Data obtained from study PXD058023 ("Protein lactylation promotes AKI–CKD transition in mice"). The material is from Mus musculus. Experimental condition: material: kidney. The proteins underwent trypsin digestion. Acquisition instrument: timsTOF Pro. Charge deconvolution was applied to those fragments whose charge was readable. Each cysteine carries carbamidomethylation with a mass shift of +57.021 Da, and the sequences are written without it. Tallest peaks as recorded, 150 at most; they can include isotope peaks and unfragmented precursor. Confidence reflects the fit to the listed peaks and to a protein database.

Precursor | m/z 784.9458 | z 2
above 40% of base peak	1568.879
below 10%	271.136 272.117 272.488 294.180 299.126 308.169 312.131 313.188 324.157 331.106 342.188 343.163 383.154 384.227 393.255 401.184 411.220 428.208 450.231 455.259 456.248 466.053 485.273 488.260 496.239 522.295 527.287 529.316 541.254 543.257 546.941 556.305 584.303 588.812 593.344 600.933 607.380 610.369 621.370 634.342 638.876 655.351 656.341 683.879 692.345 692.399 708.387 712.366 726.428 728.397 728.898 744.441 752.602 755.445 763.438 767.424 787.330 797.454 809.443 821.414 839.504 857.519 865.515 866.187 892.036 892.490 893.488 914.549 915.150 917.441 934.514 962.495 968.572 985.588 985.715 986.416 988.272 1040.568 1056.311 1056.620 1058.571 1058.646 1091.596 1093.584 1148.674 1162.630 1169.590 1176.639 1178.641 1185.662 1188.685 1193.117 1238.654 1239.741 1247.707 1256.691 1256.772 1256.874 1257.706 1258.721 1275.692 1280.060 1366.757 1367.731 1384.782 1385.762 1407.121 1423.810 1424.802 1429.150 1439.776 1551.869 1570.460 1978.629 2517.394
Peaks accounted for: 294.180 [y2], 313.188 [b3], 343.163 [AEAA internal], 384.227 [b4], 393.255 [y3], 496.239 [b5-NH3], 556.305 [a6], 584.303 [b6], 588.812 [b11^2], 593.344 [y10^2], 607.380 [y4], 655.351 [b7], 683.879 [y12-H2O^2], 712.366 [b8], 728.397 [y13^2], 744.441 [y5], 857.519 [y6], 914.549 [y7], 934.514 [a10], 962.495 [b10], 968.572 [y8-NH3], 985.588 [y8], 1056.620 [y9], 1176.639 [b11], 1185.662 [y10], 1247.707 [a12], 1256.691 [y11], 1275.692 [b12], 1366.757 [y12-H2O], 1367.731 [y12-NH3], 1384.782 [y12], 1568.879 [parent]
Ranking:
1. LAQAEAAGLHK(hib)VFK: fairly confident
PTMs: hydroxyisobutyrylation on K11
Formula: C72H117N19O20
Monoisotopic mass: 1567.8722 Da
Explained intensity: 75%
Bond coverage: 12 of 13
Source protein: DNA topoisomerase 2-beta (Top2b, Q64511)
Location: 986-999